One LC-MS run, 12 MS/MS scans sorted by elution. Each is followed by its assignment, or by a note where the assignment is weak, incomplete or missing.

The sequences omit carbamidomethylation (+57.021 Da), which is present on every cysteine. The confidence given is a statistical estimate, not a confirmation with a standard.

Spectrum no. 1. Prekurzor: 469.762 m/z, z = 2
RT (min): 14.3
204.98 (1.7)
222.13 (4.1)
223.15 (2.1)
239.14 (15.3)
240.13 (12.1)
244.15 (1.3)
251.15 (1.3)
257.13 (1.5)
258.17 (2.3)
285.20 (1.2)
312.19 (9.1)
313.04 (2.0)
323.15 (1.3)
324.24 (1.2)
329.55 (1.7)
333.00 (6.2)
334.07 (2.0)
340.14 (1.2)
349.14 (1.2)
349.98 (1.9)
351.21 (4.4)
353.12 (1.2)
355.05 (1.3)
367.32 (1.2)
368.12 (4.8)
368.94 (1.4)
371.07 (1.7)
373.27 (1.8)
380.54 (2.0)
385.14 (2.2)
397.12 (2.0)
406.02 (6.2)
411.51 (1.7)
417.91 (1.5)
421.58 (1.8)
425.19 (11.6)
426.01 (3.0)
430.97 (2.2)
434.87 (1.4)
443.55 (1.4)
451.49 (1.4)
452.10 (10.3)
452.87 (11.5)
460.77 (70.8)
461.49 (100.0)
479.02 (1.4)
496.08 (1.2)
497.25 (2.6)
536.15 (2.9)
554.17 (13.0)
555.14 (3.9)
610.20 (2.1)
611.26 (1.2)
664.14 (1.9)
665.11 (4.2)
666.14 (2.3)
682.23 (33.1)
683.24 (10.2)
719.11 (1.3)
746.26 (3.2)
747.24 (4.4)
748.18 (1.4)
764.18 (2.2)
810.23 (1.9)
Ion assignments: parent-NH3(2+) (461.49), parent-H2O(2+) (460.77), y5 (682.23), b2-H2O (239.14), y4 (554.17), y3 (425.19), y5 iso1 (683.24), y2 (312.19), b3-NH3 (368.12), b6-NH3 (747.24), y4 iso1 (555.14), b6-H2O (746.26), y3 iso1 (426.01), y4-H2O (536.15), b4-NH3 (497.25), b3 (385.14), b6 (764.18), b5-NH3 (610.20), b6-NH3 iso1 (748.18), b3-NH3 iso1 (368.94)
Sequence: QKQELHR (95%)
Elemental formula: C39H67N15O12; Theoretical neutral mass: 937.5094 Da; Protein: Uncharacterized amino acid permease YtnA (ytnA, O34618); Protein positions: 4-10; Observed mass: 937.509 Da

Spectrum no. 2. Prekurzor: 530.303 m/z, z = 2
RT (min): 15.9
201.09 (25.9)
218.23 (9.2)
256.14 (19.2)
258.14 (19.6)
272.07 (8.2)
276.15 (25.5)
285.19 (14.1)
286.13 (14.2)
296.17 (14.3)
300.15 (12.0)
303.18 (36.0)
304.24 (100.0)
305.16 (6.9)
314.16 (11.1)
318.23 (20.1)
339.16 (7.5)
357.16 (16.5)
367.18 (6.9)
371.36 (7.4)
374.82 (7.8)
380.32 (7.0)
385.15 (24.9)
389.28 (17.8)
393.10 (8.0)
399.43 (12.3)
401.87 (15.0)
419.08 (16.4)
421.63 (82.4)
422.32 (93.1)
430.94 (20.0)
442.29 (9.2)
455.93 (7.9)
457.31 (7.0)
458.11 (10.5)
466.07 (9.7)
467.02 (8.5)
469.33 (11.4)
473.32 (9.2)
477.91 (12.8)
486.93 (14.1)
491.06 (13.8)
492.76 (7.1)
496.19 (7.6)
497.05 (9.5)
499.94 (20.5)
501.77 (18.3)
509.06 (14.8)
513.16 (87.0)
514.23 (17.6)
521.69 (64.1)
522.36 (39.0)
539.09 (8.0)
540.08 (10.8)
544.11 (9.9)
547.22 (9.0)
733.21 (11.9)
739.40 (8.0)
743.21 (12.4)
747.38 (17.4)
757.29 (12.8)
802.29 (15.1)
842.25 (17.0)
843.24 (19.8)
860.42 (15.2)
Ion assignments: -
Sequence: not identified
Observed mass: 1058.591 Da

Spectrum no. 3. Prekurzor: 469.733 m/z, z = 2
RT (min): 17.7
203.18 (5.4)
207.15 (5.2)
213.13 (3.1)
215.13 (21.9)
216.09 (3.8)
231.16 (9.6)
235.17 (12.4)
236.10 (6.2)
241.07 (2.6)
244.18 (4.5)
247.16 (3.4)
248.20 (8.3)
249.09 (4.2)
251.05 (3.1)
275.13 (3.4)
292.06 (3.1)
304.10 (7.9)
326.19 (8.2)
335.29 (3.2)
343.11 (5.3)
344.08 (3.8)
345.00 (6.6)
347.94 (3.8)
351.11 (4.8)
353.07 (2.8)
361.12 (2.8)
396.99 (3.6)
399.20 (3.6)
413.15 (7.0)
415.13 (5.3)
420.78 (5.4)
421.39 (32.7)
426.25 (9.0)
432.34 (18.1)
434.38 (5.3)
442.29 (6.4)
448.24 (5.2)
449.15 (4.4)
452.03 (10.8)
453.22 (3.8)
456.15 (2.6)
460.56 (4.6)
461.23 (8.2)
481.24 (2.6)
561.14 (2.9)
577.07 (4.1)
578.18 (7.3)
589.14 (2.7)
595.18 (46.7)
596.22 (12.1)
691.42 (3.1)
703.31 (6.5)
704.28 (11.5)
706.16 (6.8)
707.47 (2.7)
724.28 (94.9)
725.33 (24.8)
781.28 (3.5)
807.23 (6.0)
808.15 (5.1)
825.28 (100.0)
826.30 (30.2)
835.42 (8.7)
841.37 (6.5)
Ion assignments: y6 (825.28), y5 (724.28), y4 (595.18), y6 iso1 (826.30), y5 iso1 (725.33), b2 (215.13), y3 (432.34), y4 iso1 (596.22), b3-H2O (326.19), y2 (304.10), y4-NH3 (578.18), y3-NH3 (415.13)
Sequence: ITEYQER (90%)
Elemental formula: C40H63N11O15; Theoretical neutral mass: 937.4505 Da; Protein: Probable N-acetyltransferase YjcK (yjcK, O31633); Protein positions: 52-58; Observed mass: 937.451 Da

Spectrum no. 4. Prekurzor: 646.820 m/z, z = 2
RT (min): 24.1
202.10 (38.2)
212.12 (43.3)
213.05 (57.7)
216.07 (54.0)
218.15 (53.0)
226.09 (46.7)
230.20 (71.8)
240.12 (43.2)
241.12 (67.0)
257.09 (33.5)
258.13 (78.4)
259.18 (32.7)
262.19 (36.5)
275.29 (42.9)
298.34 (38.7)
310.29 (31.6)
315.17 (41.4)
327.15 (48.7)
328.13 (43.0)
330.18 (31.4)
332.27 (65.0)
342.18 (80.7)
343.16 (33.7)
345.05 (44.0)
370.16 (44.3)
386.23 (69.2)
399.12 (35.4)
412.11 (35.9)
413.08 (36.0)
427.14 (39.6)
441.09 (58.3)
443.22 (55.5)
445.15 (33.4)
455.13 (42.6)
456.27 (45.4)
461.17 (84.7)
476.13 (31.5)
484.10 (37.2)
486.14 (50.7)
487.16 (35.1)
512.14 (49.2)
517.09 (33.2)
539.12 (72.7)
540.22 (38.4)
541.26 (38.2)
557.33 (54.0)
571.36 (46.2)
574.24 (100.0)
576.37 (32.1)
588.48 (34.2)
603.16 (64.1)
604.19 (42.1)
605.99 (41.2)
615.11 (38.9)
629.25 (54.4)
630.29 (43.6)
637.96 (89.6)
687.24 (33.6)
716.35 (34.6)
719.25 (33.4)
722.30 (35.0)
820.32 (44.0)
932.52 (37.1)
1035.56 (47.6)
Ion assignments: -
Sequence: unassigned
Observed mass: 1291.625 Da

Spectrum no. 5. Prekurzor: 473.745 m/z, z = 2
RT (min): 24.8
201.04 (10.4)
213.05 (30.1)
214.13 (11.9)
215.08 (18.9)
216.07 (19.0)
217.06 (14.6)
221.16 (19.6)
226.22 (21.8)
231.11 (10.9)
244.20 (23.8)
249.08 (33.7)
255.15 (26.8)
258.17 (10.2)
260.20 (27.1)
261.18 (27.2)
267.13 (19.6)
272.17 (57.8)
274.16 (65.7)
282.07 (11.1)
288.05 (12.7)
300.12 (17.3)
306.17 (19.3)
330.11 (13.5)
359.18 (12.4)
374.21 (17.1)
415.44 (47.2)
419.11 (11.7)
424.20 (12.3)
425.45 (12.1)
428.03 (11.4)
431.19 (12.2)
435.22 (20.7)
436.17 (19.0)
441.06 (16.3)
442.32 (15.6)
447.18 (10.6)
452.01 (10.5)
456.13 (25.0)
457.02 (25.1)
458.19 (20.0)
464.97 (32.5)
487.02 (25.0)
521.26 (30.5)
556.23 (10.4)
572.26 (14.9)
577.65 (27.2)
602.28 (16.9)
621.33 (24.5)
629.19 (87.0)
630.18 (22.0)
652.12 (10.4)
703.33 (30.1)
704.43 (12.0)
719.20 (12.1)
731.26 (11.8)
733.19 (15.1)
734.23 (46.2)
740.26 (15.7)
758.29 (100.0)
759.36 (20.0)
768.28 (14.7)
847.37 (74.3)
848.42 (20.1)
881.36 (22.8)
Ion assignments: parent-H2O(2+) (464.97), y6 (703.33), y2 (261.18), a2 (216.07), y3 (374.21), y5 (602.28), y6 iso1 (704.43), b5-NH3 (556.23)
Sequence: NETDLLNK (75%)
Observed mass: 945.475 Da

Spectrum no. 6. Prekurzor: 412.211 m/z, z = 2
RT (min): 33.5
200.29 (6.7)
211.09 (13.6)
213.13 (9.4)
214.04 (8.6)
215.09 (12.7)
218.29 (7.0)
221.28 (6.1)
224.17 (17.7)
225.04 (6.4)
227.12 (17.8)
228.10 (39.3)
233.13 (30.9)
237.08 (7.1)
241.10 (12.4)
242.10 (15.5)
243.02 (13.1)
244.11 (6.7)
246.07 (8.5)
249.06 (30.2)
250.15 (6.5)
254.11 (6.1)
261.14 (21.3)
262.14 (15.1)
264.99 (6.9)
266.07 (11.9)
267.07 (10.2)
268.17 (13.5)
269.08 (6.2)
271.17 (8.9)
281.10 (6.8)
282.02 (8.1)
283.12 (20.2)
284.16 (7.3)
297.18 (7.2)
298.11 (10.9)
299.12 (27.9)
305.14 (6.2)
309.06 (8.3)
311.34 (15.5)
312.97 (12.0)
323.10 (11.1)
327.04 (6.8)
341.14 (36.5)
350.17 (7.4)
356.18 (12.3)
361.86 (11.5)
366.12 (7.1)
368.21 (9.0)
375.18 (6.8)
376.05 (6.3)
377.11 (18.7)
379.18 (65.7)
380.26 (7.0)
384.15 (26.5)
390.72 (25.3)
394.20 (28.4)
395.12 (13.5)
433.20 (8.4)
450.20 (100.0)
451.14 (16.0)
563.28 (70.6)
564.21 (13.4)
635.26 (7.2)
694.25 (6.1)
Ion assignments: y4 (450.20), y5 (563.28), y3 (379.18), a2 (233.13), b2 (261.14), y4 iso1 (451.14), y5 iso1 (564.21), b3-H2O (356.18), y4-NH3 (433.20), y3 iso1 (380.26), y2-NH3 (305.14), y6 (694.25)
Sequence: EMLAGFR (75%)
Observed mass: 822.407 Da

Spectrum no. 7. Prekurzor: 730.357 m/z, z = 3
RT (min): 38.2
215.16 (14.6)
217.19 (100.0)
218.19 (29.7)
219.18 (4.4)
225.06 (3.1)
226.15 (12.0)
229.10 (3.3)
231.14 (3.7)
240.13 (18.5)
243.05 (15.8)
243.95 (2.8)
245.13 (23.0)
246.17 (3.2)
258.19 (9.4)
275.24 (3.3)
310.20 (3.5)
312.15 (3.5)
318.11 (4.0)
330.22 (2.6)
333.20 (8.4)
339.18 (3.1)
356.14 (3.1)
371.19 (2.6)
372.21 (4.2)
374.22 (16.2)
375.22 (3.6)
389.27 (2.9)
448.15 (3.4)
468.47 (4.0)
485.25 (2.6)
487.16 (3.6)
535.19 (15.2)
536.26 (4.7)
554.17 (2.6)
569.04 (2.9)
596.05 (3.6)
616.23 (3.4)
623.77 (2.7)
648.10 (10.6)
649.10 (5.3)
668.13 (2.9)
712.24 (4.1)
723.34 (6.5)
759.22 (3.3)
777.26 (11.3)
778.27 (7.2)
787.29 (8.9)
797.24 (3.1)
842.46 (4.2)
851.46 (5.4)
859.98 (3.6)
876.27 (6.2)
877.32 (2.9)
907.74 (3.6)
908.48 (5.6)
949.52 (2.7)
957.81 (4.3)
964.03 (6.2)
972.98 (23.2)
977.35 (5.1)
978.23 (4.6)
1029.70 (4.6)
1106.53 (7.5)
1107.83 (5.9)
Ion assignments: -
Sequence: unknown
Observed mass: 2188.049 Da

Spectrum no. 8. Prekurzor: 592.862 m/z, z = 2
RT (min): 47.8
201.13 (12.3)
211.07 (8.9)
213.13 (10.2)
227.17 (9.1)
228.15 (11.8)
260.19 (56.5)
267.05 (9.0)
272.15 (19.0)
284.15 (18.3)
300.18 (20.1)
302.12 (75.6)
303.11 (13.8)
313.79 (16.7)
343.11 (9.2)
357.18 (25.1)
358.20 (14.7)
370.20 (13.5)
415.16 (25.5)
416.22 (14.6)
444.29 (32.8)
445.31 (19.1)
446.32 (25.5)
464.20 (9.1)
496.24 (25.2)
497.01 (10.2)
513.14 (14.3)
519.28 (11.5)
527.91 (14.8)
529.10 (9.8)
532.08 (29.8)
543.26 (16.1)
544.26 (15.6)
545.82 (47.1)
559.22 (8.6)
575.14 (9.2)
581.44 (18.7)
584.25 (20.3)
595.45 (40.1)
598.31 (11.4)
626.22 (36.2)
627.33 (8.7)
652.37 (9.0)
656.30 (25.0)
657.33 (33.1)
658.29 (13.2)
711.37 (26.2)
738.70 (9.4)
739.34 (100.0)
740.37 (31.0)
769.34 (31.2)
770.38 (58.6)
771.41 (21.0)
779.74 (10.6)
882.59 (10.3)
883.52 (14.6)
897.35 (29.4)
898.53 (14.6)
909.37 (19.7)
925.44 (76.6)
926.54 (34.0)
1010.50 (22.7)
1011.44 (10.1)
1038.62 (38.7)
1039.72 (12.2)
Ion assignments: b6 (739.34), b7 (925.44), y2 (260.19), b8 (1038.62), b5 (626.22), b7 iso1 (926.54), b6 iso1 (740.37), y3 (446.32), b4-NH3 (496.24), b2 (272.15), b4 (513.14), b8 iso1 (1039.72), b5 iso1 (627.33), y4 (559.22)
Sequence: RDQLLLWLK (80%)
Observed mass: 1183.709 Da

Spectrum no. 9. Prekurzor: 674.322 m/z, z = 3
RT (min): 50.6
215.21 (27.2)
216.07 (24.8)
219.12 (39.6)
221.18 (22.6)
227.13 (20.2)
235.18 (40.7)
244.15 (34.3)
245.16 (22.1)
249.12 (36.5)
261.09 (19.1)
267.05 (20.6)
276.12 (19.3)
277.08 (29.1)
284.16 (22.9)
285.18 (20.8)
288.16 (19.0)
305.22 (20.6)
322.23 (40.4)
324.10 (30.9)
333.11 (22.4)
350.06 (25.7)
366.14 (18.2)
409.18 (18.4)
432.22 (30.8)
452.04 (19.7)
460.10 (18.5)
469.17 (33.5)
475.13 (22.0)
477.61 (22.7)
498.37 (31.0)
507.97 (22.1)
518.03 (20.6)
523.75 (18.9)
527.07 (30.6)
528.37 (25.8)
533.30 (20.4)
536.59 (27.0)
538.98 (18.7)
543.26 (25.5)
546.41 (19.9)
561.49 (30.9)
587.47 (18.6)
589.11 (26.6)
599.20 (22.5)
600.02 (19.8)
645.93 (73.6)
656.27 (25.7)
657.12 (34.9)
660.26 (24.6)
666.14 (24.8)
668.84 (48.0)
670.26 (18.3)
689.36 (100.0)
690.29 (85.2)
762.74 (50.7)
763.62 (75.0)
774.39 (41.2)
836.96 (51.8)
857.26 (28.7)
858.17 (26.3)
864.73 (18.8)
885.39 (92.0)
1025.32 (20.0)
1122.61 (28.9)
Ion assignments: -
Sequence: not identified
Observed mass: 2019.944 Da

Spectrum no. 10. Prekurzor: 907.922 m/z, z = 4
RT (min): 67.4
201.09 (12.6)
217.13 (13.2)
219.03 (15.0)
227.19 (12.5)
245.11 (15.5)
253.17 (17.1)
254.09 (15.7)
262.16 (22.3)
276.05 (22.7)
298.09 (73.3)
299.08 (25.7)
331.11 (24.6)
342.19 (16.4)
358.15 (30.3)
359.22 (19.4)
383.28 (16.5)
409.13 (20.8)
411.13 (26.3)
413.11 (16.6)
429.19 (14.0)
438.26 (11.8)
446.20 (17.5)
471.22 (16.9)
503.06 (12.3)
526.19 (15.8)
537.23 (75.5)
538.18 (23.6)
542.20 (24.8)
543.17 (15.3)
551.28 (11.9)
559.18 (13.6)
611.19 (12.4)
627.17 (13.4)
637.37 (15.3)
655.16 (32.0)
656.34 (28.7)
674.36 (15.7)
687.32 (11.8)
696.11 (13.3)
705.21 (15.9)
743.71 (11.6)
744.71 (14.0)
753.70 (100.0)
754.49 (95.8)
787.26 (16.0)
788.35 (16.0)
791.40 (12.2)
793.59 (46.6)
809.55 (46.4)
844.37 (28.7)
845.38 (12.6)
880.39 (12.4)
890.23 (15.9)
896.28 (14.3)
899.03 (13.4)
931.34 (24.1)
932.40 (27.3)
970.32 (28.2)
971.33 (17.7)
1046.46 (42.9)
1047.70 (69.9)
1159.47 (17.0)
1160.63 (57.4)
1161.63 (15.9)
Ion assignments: y4 (537.23), y4 iso1 (538.18), b3 (276.05), b20(2+) (1159.47), b2 (219.03), y7 (896.28), b2-H2O (201.09)
Sequence: SMGMLDDIEHFDPLFFNIPPSEAELMDPQHR (90%)
Elemental formula: C161H238N40O50S3; Theoretical neutral mass: 3627.6473 Da; Protein: Polyketide synthase PksL (pksL, Q05470); Protein positions: 2933-2963; Observed mass: 3627.659 Da

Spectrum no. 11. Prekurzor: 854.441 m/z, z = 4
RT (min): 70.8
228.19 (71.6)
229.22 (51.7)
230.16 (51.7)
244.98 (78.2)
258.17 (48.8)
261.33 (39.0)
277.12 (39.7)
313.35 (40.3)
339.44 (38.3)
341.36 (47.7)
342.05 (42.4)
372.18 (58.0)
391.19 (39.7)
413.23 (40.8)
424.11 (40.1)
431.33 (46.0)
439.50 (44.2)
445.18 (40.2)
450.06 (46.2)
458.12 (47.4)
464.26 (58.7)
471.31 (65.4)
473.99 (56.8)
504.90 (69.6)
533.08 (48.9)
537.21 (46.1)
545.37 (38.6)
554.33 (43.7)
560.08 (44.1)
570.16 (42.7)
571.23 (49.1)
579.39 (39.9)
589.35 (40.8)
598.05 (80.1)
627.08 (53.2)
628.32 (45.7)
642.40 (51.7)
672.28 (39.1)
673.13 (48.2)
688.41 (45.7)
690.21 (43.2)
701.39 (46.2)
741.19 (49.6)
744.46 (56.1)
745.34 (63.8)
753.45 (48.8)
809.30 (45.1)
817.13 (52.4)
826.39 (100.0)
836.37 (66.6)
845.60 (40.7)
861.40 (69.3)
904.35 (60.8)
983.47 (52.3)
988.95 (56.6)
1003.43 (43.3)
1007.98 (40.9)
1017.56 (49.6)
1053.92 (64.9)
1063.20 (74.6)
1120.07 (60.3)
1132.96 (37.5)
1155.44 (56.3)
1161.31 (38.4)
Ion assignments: -
Sequence: no confident match
Observed mass: 3413.735 Da

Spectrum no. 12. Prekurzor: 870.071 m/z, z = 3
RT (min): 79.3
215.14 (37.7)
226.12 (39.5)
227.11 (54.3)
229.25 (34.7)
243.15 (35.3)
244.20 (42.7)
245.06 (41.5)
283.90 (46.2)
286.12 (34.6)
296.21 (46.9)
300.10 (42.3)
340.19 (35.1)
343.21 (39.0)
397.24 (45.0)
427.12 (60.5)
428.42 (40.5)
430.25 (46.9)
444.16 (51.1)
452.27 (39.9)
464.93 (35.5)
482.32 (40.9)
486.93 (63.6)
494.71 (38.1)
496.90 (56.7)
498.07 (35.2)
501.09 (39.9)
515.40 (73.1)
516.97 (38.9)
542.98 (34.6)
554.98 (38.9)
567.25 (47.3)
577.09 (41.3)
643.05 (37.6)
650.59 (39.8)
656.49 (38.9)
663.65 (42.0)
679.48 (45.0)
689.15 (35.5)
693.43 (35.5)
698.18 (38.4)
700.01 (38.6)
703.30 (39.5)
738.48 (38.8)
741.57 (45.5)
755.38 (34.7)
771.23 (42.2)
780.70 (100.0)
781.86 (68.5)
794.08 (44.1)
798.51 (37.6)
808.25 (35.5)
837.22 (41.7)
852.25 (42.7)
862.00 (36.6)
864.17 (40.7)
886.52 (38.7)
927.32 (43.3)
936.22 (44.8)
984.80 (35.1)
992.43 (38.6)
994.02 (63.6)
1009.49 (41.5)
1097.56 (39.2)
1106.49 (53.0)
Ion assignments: -
Sequence: none found
Observed mass: 2607.191 Da

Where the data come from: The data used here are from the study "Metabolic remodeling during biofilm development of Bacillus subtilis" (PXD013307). Sample: Bacillus subtilis subsp. subtilis NCIB 3610 = ATCC 6051 = DSM 10. Recorded for this sample: strain: NCIB 3610; material: pellicle biofilm cells; time: 28 h. Enzyme: trypsin. Method used for fragmentation: HCD. Fragment m/z values are accurate only to about 0.5.